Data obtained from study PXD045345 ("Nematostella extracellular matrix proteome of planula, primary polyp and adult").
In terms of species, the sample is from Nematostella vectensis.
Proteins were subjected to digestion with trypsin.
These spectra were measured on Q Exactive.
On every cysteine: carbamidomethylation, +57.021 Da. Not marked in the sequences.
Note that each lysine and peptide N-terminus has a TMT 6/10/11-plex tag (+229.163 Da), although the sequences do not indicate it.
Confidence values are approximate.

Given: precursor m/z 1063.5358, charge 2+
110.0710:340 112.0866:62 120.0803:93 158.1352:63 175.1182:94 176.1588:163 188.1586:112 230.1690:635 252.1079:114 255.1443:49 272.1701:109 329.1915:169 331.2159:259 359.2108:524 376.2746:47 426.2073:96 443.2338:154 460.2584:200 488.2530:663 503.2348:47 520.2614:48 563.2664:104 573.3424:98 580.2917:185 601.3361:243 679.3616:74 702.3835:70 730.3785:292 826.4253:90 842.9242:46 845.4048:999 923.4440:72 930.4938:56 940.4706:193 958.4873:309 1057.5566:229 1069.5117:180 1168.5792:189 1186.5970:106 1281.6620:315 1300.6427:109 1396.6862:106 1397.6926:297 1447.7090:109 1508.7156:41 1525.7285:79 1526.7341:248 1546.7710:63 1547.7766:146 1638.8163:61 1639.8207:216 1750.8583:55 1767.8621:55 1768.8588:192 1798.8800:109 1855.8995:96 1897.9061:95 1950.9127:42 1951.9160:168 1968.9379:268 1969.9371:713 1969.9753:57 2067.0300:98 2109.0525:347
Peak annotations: 175.1182 y1 +R, 272.1701 y2 +P, 329.1915 y3 +G, 443.2338 y4 +N, 580.2917 y5 +H, 679.3616 y6 +V, 826.4253 y7 +F, 940.4706 y8 +N, 1069.5117 y9 +E, 1168.5792 y10 +V, 1281.6620 y11 +I, 1396.6862 y12 +D, 1525.7285 y13 +E, 1638.8163 y14 +L, 1767.8621 y15 +E, 359.2108 b1 +E, 488.2530 b2 +E, 601.3361 b3 +L, 730.3785 b4 +E, 845.4048 b5 +D, 958.4873 b6 +I, 1057.5566 b7 +V, 1186.5970 b8 +E, 1300.6427 b9 +N, 1447.7090 b10 +F, 1546.7710 b11 +V, 255.1443 y2-NH3, 426.2073 y4-NH3, 563.2664 y5-NH3, 923.4440 y8-NH3, 1508.7156 y13-NH3, 331.2159 a1, 460.2584 a2, 573.3424 a3, 702.3835 a4, 930.4938 a6, 252.1079 internal HN, 110.0710 Imm-H, 112.0866 Imm-R-NH3, 120.0803 Imm-F, 230.1690 whole tag
Match: EELEDIVENFVHNGPR
Confidence in the match: firm
Could also be: nothing close
Modified residues: only the fixed ones | Molecular formula: C90[13C]4H145N24[15N]O31 | Precursor mass error: -3.4 ppm | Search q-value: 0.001 | From protein: Class II aldolase/adducin N-terminal domain-containing protein (NEMVEDRAFT_v1g99928, A7S0I1) | Protein positions: 26-41 | Order not fixed by the main ion series: none